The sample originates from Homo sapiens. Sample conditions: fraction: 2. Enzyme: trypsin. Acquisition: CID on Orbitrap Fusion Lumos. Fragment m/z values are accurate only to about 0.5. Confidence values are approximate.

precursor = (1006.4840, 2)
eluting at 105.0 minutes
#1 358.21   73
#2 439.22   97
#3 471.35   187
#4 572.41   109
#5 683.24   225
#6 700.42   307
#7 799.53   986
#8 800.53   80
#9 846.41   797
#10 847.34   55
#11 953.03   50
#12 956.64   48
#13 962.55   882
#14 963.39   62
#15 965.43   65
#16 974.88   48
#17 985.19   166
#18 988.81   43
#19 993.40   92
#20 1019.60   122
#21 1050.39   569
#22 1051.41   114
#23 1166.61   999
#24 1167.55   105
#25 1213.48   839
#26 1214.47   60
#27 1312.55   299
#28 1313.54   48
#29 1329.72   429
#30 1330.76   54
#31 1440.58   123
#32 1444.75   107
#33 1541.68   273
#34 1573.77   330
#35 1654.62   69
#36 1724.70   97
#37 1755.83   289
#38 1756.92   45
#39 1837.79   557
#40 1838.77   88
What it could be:
#1 (tmt)-QITQVYGFYDEC(triox)LR [0.90]
Mods: a TMT 6/10/11-plex tag on the N-terminus and trioxidation on C12; Elemental formula: C86[13C]4H135N20[15N]O29S; Error: -1.3 ppm; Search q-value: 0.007; Precursor neutral mass: 2010.953 Da; Order not shown by the fragments: none
Annotation:
#1 358.21   73 = b1
#2 439.22   97 = y3
#3 471.35   187 = b2
#4 572.41   109 = b3
#5 683.24   225 = y5
#6 700.42   307 = b4
#7 799.53   986 = b5
#8 800.53   80 = b5 isotope
#9 846.41   797 = y6
#10 847.34   55 = y6 isotope
#11 953.03   50 = ?
#12 956.64   48 = ?
#13 962.55   882 = b6
#14 963.39   62 = b6 isotope
#15 965.43   65 = ?
#16 974.88   48 = ?
#17 985.19   166 = ?
#18 988.81   43 = ?
#19 993.40   92 = y7
#20 1019.60   122 = b7
#21 1050.39   569 = y8
#22 1051.41   114 = y8 isotope
#23 1166.61   999 = b8
#24 1167.55   105 = b8 isotope
#25 1213.48   839 = y9
#26 1214.47   60 = y9 isotope
#27 1312.55   299 = y10
#28 1313.54   48 = y10 isotope
#29 1329.72   429 = b9
#30 1330.76   54 = b9 isotope
#31 1440.58   123 = y11
#32 1444.75   107 = b10
#33 1541.68   273 = y12
#34 1573.77   330 = b11
#35 1654.62   69 = y13
#36 1724.70   97 = b12
#37 1755.83   289 = ?
#38 1756.92   45 = ?
#39 1837.79   557 = b13
#40 1838.77   88 = b13 isotope